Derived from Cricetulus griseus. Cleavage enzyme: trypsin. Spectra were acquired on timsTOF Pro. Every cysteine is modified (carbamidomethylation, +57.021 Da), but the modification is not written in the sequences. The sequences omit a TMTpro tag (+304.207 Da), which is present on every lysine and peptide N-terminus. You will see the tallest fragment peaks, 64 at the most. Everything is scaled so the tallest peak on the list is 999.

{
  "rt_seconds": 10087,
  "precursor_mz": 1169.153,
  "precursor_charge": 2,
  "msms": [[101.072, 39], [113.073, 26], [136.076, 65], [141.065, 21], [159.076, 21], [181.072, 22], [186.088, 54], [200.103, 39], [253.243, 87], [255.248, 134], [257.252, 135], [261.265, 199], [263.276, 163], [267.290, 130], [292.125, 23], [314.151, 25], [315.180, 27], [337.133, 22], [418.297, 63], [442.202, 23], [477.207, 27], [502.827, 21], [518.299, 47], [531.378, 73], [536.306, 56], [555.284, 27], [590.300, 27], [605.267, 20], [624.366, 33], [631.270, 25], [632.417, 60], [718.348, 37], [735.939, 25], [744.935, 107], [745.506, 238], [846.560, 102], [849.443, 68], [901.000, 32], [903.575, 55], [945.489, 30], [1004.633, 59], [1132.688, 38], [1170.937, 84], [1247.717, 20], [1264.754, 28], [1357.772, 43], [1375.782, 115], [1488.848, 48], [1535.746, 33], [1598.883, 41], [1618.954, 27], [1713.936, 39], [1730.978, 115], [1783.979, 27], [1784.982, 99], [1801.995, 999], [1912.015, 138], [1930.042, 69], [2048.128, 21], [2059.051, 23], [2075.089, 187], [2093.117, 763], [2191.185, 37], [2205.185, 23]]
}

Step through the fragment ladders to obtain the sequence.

The precursor at m/z 1169.153, charge 2+, has a neutral mass of 2336.291 Da.

b series from the N-terminal end, starting value H+ (1.007):
b1 418.297: +417.290 = L/I with the terminal +304.21
b2 531.378: +113.081 = L/I
b4 745.506: +214.128 = maybe L/I + T; order not shown
b5 846.560: +101.054 = T
b6 903.575: +57.015 = G
b7 1004.633: +101.058 = T
b8 1132.688: +128.055 = Q
b9 1247.717: +115.029 = D
b10 1375.782: +128.065 = Q
b11 1488.848: +113.066 = L/I
b 1801.995: +313.147 = a gap (residues unknown)
b 1930.042: +128.047 = Q
b 2093.117: +163.075 = Y
From the last b ion to the whole peptide (MH+, less water): 226.17 = a gap consistent with L/I + L/I

The steps fix LL<214.128>TGTQDQL<313.147>QY<226.17>, where a mass stands for residues that they leave open. L is written for L/I.

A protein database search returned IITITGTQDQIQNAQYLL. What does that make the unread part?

The gap of 214.128 is TI, calculated 214.132.
The gap of 313.147 is QNA, calculated 313.139.
The gap of 226.17 is LL, calculated 226.168.
Its calculated mass is 2336.291 Da, and the precursor gives 2336.291.

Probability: 0.99
Peak assignments:
mz,ion
536.31,y4
849.44,y7
418.30,b1
531.38,b2
745.51,b4
846.56,b5
903.58,b6
1004.63,b7
1132.69,b8
1247.72,b9
1375.78,b10
1488.85,b11
1730.98,b13
1802.00,b14
1930.04,b15
2093.12,b16
518.30,y4-H2O
945.49,y8-NH3
1357.77,b10-H2O
1598.88,b12-H2O
1713.94,b13-NH3
1783.98,b14-H2O
1784.98,b14-NH3
1912.02,b15-H2O
2075.09,b16-H2O
141.07,int TG-H2O
159.08,int TG
186.09,int NA
200.10,int AQ
442.20,int QNAQ
477.21,int NAQY
101.07,Q immonium
136.08,Y immonium